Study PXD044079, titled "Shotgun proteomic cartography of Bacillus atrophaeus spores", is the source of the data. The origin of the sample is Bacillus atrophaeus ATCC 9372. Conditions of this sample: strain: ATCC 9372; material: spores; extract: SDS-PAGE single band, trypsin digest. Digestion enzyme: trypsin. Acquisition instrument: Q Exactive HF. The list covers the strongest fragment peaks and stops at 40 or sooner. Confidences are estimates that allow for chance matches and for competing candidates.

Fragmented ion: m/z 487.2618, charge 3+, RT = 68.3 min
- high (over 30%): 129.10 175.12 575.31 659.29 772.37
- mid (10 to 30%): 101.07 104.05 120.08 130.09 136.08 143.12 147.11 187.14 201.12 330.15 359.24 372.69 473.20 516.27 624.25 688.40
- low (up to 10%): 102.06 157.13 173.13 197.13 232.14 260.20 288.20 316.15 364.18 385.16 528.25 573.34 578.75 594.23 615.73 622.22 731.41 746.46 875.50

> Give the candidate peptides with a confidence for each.
MNRQELISEALR (confidence 99%)

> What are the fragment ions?
175.12 -> y1 +R, 288.20 -> y2 +L, 359.24 -> y3 +A, 575.31 -> y5 +SE, 688.40 -> y6 +I, 659.29 -> b5, 330.15 -> b5^2, 772.37 -> b6 +L, 173.13 -> int IS-28, 201.12 -> int IS, 528.25 -> int NRQE, 101.07 -> Imm-Q, 102.06 -> Imm-E, 104.05 -> Imm-M

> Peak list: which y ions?
y1, y2, y3, y5 and y6.